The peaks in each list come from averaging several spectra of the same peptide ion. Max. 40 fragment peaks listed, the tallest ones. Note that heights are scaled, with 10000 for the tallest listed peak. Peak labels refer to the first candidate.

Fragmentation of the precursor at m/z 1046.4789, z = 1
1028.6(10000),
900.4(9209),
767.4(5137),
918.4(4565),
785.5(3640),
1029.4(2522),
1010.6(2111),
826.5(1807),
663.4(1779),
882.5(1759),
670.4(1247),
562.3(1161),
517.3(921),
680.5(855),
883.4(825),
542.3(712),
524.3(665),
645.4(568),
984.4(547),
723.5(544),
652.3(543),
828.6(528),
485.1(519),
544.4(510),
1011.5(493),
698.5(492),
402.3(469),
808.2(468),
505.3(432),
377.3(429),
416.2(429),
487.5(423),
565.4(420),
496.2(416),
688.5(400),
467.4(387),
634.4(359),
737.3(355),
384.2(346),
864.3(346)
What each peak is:
- 505.3: y(4)
- 562.3: y(5) +G
- 663.4: y(6) +T
- 826.5: y(7) +Y
- 670.4: b(6)
- 785.5: b(7) +D
- 900.4: b(8) +D
- 524.3: b(5)-18
- 767.4: b(7)-18
- 882.5: b(8)-18
- 1028.6: precursor-18
ID: YGYTGKDDK
Chance of being right: 0.99
Other contenders: none
Mods: none | Chemical formula: C46H67N11O17 | Theoretical neutral mass: 1045.4716 Da | Explained intensity: 62% | Backbone bonds with an ion: 7 of 8 | Protein: Glycerophosphodiester phosphodiesterase, periplasmic (glpQ, P09394) | Organism: Escherichia coli | Order taken from the database: Y1-G2

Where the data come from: The sample was obtained from Escherichia coli. Fragmentation used: CID. Fragment tolerance: 0.5 m/z.